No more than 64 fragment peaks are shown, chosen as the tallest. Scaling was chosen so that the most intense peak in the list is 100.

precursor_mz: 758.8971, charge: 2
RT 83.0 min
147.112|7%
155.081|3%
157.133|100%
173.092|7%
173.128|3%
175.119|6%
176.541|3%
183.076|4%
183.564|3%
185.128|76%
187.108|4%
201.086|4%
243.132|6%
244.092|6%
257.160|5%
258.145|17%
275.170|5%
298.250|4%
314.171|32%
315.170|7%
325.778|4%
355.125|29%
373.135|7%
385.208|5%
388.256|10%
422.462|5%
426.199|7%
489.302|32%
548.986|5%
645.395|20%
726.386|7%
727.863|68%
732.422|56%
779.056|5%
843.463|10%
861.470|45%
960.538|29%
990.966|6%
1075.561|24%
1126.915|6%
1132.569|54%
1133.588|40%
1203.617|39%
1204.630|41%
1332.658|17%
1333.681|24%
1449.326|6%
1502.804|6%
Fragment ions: 147.112 y1 +K, 275.170 y2 +Q, 388.256 y3 +L, 489.302 y4 +T, 645.395 y6 +GV, 732.422 y7 +S, 861.470 y8 +E, 960.538 y9 +V, 1075.561 y10 +D, 1132.569 y11 +G, 1203.617 y12 +A, 1332.658 y13 +E, 185.128 b2 +AI, 314.171 b3 +E, 385.208 b4 +A, 257.160 y2-H2O, 258.145 y2-NH3, 843.463 y8-H2O, 157.133 a2, 173.092 int EA-CO, 183.076 int EA-H2O, 201.086 int EA, 243.132 int IE, 244.092 int AGD, 373.135 int EAGD, 1204.630 y12 13C
Best match: AIEAGDVESGVTLQK 0.99
Mods: none; Chemical formula: C64H109N17O25; Bonds covered: 12 of 14; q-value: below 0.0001; Protein match: Methionyl-tRNA formyltransferase (fmt, Q6MJL7); Measured neutral mass: 1515.780 Da

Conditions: Cleavage enzyme: trypsin. For these spectra the fragmentation method was HCD.